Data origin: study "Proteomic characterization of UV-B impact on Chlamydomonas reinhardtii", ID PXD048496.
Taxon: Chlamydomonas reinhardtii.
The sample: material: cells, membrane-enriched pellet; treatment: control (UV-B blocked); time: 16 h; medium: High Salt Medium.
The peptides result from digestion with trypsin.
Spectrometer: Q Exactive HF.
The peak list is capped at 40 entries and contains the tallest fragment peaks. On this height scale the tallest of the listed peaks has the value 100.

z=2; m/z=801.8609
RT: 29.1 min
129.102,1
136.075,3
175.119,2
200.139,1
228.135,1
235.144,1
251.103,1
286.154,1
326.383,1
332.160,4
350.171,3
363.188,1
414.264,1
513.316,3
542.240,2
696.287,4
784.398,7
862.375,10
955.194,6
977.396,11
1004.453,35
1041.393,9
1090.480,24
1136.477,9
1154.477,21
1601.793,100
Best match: VSYVLDTEDVM[+15.9949]C[+57.0215]R
Match confidence: 90%
Close rivals: none
PTMs: oxidation on M11 and carbamidomethylation on C12
Chemical formula: C66H107N17O25S2
Precursor error: +0.4 ppm
Cleavages seen: 5 of 12
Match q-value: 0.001
Protein: Histone deacetylase interacting domain-containing protein (CHLRE_03g180800v5, A0A2K3DXQ9)
Protein's organism: Chlamydomonas reinhardtii
Matched peaks: 175.119 y1; 696.287 y5; 1041.393 y8; 1154.477 y9; 350.171 b3; 862.375 y7-CH4SO; 977.396 y8-CH4SO; 1090.480 y9-CH4SO; 1136.477 y9-H2O; 332.160 b3-H2O; 1004.453 b9-H2O; 136.075 immonium Y